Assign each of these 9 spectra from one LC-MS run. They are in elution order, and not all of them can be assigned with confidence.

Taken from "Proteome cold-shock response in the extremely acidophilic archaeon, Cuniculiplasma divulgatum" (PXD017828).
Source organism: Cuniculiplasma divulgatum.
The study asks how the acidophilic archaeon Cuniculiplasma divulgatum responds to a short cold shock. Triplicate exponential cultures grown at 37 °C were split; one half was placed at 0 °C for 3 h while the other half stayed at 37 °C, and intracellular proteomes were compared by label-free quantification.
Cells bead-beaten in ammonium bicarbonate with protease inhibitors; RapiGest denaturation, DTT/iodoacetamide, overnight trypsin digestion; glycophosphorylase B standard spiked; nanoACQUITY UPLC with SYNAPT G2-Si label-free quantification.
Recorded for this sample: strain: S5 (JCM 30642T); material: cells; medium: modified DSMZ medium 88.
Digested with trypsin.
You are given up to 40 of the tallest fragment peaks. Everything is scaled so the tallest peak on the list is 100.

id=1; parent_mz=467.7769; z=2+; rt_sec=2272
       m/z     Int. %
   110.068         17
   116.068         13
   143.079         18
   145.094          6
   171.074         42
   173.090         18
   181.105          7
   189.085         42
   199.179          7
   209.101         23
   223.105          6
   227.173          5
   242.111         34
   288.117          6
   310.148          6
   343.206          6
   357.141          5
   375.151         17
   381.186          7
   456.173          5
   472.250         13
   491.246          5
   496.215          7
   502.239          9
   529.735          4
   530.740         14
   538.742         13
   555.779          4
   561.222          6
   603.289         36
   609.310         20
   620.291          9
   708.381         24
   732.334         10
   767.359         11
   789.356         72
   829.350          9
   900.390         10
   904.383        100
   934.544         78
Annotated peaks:
* 343.206 = y3
* 472.250 = y4
* 609.310 = y5
* 708.381 = y6
* 227.173 = b2
* 199.179 = a2
* 934.544 = precursor
* 110.068 = immonium H
Possible sequences:
- IIVHEAPR (fair, 75%)

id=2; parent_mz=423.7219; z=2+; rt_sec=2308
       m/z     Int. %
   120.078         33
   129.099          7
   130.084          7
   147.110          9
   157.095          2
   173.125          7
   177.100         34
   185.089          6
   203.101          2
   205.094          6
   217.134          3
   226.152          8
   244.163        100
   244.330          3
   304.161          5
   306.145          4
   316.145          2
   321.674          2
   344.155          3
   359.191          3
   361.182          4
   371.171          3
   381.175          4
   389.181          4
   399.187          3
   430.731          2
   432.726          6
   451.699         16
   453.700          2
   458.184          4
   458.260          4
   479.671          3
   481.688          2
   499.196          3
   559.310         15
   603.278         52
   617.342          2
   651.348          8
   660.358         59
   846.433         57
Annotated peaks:
* 147.110 = y1
* 244.163 = y2
* 359.191 = y3
* 458.260 = y4
* 559.310 = y5
* 321.674 = y6^2+
* 205.094 = b2
* 389.181 = b4
* 603.278 = b6
* 130.084 = y1-17
* 226.152 = y2-18
* 371.171 = b4-18
* 177.100 = a2
* 846.433 = precursor
* 157.095 = int(T[Dehydrated]T-28)
* 185.089 = int(T[Dehydrated]T)
* 399.187 = int(T[Dehydrated]TVD)
* 120.078 = immonium F
Possible sequences:
- GFT[Dehydrated]TVDPK (fair, 75%)
- GFTT[Dehydrated]VDPK (speculative, 5%)

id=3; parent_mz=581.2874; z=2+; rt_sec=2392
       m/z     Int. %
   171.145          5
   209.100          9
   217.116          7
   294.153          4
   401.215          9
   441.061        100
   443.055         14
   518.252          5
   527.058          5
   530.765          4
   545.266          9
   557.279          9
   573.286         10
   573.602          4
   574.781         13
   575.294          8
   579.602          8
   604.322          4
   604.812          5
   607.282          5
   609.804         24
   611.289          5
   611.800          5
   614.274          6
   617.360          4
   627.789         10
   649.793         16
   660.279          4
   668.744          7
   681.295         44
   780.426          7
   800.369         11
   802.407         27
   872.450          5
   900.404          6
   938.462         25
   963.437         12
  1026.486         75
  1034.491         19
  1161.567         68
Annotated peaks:
* 557.279 = y5
* 800.369 = y7
* 963.437 = y8
* 900.404 = b8
* 1161.567 = precursor
Possible sequences:
- VVYQDGTHSR (fair, 65%)

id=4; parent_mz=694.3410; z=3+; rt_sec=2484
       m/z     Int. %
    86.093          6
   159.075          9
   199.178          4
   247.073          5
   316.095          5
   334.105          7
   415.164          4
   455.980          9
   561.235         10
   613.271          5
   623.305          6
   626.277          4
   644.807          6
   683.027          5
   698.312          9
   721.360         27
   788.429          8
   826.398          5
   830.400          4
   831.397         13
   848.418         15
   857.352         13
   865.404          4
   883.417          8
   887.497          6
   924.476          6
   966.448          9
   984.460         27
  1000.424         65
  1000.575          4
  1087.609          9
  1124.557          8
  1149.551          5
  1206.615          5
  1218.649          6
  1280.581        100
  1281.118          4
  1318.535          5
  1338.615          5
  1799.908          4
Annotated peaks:
* 984.460 = y18^2+
* 613.271 = b10^2+
* 1338.615 = b11
* 831.397 = b15-18^2+
* 199.178 = a2
Possible sequences:
- ILHHNTDQVELVGGQSAPK with a calcium ion in place of two protons (+37.947 Da); the site is not settled (tentative, 40%)

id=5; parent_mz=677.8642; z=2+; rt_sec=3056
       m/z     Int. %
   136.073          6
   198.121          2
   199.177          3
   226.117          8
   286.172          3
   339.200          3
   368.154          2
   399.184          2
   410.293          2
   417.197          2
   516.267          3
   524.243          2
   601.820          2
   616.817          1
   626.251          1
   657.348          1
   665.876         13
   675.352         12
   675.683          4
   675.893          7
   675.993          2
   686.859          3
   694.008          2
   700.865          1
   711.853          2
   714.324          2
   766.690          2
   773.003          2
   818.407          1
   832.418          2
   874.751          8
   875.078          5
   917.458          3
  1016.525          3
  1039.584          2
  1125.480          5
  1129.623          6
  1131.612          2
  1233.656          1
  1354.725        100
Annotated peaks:
* 917.458 = y9
* 1016.525 = y10
* 1129.623 = y11
* 226.117 = b2
* 339.200 = b3
* 198.121 = a2
* 1354.725 = precursor
Possible sequences:
- PQIVVDDGGDLVK (tentative, 45%)

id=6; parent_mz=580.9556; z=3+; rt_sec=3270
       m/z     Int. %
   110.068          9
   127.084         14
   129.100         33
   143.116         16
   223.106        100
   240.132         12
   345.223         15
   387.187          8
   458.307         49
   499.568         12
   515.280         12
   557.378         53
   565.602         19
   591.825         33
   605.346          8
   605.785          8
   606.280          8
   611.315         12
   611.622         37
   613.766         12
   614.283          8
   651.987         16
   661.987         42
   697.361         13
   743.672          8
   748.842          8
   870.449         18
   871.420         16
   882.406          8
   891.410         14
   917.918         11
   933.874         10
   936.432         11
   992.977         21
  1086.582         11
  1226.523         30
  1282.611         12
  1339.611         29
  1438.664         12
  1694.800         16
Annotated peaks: -
Possible sequences: no reliable match

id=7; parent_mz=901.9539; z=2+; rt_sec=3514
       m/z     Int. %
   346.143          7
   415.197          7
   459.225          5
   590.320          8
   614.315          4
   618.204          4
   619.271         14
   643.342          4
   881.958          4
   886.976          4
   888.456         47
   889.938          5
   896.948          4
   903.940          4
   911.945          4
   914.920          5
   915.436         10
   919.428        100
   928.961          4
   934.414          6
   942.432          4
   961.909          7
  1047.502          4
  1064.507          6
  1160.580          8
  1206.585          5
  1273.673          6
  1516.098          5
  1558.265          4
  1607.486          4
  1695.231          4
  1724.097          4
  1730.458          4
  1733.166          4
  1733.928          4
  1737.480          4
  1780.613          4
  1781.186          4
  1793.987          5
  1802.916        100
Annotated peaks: -
Possible sequences: unidentified

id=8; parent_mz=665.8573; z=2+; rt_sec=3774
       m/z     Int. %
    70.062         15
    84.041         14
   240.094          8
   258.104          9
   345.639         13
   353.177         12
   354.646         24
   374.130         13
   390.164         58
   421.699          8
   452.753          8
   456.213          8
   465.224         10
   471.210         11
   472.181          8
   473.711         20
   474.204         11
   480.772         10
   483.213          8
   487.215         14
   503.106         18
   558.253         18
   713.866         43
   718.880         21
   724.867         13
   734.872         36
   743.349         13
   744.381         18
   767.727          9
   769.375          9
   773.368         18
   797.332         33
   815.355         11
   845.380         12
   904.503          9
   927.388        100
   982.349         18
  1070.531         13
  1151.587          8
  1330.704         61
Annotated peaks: -
Possible sequences: unidentified

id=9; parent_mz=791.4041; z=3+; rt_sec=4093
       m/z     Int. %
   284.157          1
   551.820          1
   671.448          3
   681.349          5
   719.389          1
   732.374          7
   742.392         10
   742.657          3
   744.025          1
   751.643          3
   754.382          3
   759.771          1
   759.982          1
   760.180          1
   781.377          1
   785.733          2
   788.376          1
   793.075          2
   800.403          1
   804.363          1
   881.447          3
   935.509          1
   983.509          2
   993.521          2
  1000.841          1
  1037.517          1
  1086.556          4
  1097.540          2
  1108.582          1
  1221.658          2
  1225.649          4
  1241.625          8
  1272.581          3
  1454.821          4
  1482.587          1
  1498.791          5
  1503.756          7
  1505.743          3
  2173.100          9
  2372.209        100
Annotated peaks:
* 800.403 = y15^2+
* 1086.556 = y21^2+
* 1272.581 = b13
* 681.349 = y13-18^2+
* 983.509 = y19-18^2+
* 284.157 = b3-18
* 785.733 = precursor-17^3+
* 2372.209 = precursor
Possible sequences:
- VTTSDGIVGYGEAPTTLMTLPVK with a sodium ion in place of a proton (+21.982 Da) (unlocalised) (tentative, 40%)